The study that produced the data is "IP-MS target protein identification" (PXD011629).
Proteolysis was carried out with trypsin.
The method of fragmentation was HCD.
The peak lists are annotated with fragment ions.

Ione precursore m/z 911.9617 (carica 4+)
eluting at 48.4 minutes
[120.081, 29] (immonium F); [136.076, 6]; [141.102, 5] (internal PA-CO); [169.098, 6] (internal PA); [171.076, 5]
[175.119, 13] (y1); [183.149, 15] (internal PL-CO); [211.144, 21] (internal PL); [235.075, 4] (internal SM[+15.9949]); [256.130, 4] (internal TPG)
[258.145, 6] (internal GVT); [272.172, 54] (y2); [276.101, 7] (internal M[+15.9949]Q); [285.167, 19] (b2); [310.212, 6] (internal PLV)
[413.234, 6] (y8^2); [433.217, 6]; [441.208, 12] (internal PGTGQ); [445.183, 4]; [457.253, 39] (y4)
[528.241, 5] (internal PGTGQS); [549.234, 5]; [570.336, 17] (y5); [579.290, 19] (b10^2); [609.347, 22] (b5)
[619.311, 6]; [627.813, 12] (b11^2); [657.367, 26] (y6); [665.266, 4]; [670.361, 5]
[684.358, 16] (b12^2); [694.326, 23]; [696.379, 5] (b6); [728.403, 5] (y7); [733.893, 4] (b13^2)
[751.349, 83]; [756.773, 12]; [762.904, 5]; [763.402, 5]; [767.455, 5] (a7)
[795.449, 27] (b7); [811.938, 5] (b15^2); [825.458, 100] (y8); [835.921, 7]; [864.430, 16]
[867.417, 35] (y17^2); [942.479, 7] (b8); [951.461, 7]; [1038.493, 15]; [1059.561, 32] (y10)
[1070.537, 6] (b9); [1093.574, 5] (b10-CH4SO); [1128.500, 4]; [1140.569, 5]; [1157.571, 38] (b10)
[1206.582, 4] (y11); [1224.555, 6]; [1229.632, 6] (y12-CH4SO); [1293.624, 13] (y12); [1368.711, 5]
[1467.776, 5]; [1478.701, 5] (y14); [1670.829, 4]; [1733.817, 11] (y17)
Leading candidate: RQPNISVM[+15.9949]QSPLVGVTSTPGTGQSM[+15.9949]FSPASIGQPR
Confidence: 99%
Competing matches: none found
Formula: C154H254N46O52S2
Theoretical neutral mass: 3643.8087 Da
Intensity explained: 73%
Cleavages seen: 23 of 34
Protein match: Nucleoporin NUP35 (NUP35, Q8NFH5)
Protein positions: 112-146
Organism: Homo sapiens